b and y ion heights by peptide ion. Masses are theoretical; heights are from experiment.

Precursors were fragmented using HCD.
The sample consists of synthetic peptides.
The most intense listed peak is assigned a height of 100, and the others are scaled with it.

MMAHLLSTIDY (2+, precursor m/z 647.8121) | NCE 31
[297.108,100] y2+
[182.081,79] y1+
[697.352,46] b6+
[584.268,42] b5+
[471.184,18] b4+
[885.432,16] b8+
[1113.543,16] b10+
[784.384,14] b7+
[998.516,5] b9+
[557.275,4] b10++
[263.088,3] b2+
[410.192,3] y3+
[349.180,1] b6++

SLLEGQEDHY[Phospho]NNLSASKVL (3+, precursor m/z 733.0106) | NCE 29
[998.954,100] y17++
[201.123,86] b2+
[877.891,75] y15++
[942.412,45] y16++
[604.366,43] y6+
[314.207,26] b3+
[740.791,18] b12++
[446.297,13] y4+
[473.272,12] y9++
[517.334,11] y5+
[443.250,9] b4+
[785.351,7] y13++
[797.333,7] b13++
[231.170,4] y2+
[359.265,3] y3+
[683.769,3] b11++
[717.451,3] y7+
[720.830,3] y12++
[132.102,2] y1+

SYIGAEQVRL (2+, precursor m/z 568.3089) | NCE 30
[772.431,100] y7+
[251.103,49] b2+
[885.515,36] y8+
[443.261,16] y8++
[644.373,14] y5+
[715.410,14] y6+
[515.330,9] y4+
[288.203,6] y2+
[364.187,4] b3+
[387.271,4] y3+
[421.208,2] b4+

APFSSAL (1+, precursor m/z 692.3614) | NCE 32
[169.097,100] b2+
[316.166,60] b3+
[403.198,48] b4+
[490.230,37] b5+
[621.324,34] y6+
[561.267,31] b6+
[203.139,16] y2+

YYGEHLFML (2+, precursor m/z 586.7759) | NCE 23
[910.409,100] b7+
[846.418,82] y7+
[1041.450,73] b8+
[263.142,49] y2+
[132.102,48] y1+
[327.134,31] b2+
[521.229,24] b8++
[763.341,24] b6+
[1009.481,24] y8+
[455.708,18] b7++